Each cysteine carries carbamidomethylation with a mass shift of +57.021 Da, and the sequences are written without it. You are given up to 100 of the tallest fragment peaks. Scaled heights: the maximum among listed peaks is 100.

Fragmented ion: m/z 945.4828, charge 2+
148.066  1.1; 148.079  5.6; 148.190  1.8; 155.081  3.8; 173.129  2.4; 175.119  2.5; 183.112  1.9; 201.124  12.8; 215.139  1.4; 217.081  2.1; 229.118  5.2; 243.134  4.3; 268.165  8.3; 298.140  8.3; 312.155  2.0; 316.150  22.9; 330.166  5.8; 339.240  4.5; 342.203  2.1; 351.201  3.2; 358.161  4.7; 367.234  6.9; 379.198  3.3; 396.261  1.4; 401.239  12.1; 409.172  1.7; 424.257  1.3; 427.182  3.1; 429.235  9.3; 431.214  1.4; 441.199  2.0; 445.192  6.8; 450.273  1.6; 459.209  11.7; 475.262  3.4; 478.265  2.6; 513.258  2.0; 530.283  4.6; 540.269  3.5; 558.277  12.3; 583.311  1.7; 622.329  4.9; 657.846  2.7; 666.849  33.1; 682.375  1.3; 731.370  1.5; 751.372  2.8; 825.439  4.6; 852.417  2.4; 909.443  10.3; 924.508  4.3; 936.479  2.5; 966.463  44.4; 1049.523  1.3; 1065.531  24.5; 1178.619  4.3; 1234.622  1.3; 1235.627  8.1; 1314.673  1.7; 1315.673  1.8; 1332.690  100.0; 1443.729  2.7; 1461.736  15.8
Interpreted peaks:
mz,ion
175.119,y1 +R
475.262,y4 +SNV
622.329,y5 +F
751.372,y6 +E
852.417,y7 +T
909.443,y8 +G
966.463,y9 +G
1065.531,y10 +V
1178.619,y11 +L
1235.627,y12 +G
1332.690,y13 +P
666.849,y13^2
1461.736,y14 +E
731.370,y14^2
201.124,b2 +VT
316.150,b3 +D
429.235,b4 +I
558.277,b5 +E
825.439,b8 +PGL
924.508,b9 +V
1314.673,y13-18
1315.673,y13-17
657.846,y13-18^2
1443.729,y14-18
183.112,b2-18
298.140,b3-18
540.269,b5-18
173.129,a2
401.239,a4
530.283,a5
936.479,precursor-18^2
155.081,internal PG
215.139,internal IE-28
217.081,internal TD
229.118,internal DI
243.134,internal IE
268.165,internal PGL
312.155,internal TDI-18
330.166,internal TDI
358.161,internal DIE
367.234,internal PGLV
424.257,internal PGLVG
459.209,internal TDIE
Suggested sequence: VTDIEPGLVGGTEFSNVR (99%)
Modified residues: none | Chemical formula: C82H132N22O29 | Calculated mass: 1888.9531 Da | Mass error: -1.1 ppm | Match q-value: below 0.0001 | Protein: NADP-dependent 3-hydroxy acid dehydrogenase YdfG (ydfG, Q8X505) | Location: 172-189 | Observed mass: 1888.951 Da | Residues the ladder does not order: V1-T2, S15-V17

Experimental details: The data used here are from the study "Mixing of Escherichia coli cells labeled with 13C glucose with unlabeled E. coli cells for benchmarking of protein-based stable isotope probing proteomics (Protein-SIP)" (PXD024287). Organism: Escherichia coli. The digestion used trypsin. Run on Q Exactive Plus, fragmented with HCD.